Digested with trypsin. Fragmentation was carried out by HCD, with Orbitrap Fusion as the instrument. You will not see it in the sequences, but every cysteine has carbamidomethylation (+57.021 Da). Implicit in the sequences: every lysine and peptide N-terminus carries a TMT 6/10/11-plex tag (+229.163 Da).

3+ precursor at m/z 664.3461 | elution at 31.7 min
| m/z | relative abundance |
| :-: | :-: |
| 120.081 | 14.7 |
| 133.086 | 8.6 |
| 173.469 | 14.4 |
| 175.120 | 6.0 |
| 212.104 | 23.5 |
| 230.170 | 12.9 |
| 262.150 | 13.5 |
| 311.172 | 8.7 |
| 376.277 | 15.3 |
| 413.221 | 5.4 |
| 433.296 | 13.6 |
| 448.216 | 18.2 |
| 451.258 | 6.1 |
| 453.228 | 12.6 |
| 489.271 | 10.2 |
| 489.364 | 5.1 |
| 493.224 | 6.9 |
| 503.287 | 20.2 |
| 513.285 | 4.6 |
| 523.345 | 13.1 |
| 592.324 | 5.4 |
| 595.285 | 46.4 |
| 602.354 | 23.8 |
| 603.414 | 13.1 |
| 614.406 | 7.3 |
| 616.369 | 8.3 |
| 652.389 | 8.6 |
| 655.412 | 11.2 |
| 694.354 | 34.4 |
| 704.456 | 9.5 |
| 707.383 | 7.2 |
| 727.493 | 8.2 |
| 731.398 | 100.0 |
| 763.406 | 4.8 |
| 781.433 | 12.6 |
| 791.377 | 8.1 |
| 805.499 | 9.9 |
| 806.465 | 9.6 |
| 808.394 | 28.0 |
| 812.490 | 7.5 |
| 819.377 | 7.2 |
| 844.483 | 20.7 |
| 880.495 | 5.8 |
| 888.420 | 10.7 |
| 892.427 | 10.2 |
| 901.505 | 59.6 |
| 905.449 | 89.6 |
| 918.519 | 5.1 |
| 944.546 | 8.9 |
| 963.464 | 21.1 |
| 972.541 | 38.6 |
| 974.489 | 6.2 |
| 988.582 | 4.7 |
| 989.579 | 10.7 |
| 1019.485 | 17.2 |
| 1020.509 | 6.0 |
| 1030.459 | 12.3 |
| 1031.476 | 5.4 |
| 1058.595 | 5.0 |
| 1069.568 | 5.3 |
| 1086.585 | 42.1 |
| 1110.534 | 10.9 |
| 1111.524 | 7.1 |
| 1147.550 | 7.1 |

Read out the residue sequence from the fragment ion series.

The precursor ion at m/z 664.3461 carries charge 3+, so its neutral mass is 1990.016 Da.

We read the y series from the C-terminus, starting from water plus a proton (19.018):
y1 175.120: +156.102 = R
y2 262.150: +87.030 = S
y? 448.216: +186.066 = a gap that may be W, or A + D, or E + G (this step gives no order)
y? 595.285: +147.069 = F
y? 694.354: +99.069 = V
y? 808.394: +114.040 = N
y? 905.449: +97.055 = P
y? 1019.485: +114.036 = N
y? 1147.550: +128.065 = a gap that may be Q, or A + G (this step gives no order)
Intact peptide (MH+) less the final y ion: 843.47 = residues left unassigned

Series: b; read from: N-terminus; start: a proton (1.007):
b2 503.287: +502.280 = a gap that may be C(+57.02) + L/I, or S + W, after taking off the terminal +229.16 (this step gives no order)
b3 616.369: +113.082 = L/I
b4 731.398: +115.029 = D
b5 844.483: +113.085 = L/I
b6 901.505: +57.022 = G
b7 972.541: +71.036 = A
b8 1086.585: +114.044 = N

Combined: <502.280>LDLGANPNVF<186.066>SR. These steps give only the mass of each gap. L is written for L/I.

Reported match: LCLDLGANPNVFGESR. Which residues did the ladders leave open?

502.280: [TMT6plex]-LC[Carbamidomethyl], 502.278 by calculation
186.066: GE, 186.064 by calculation
Total: 1990.015 Da calculated, 1990.016 Da from the precursor.

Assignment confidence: very high
Matched peaks:
m/z 120.081: F immonium
m/z 175.120: y1
m/z 212.104: int. NP
m/z 230.170: intact tag
m/z 262.150: y2
m/z 311.172: int. PNV
m/z 448.216: y4
m/z 453.228: y8++
m/z 503.287: b2
m/z 595.285: y5
m/z 616.369: b3
m/z 694.354: y6
m/z 731.398: b4
m/z 791.377: y7-NH3
m/z 808.394: y7
m/z 844.483: b5
m/z 888.420: y8-NH3
m/z 901.505: b6
m/z 905.449: y8
m/z 944.546: a7
m/z 972.541: b7
m/z 1019.485: y9
m/z 1058.595: a8
m/z 1086.585: b8
m/z 1147.550: y11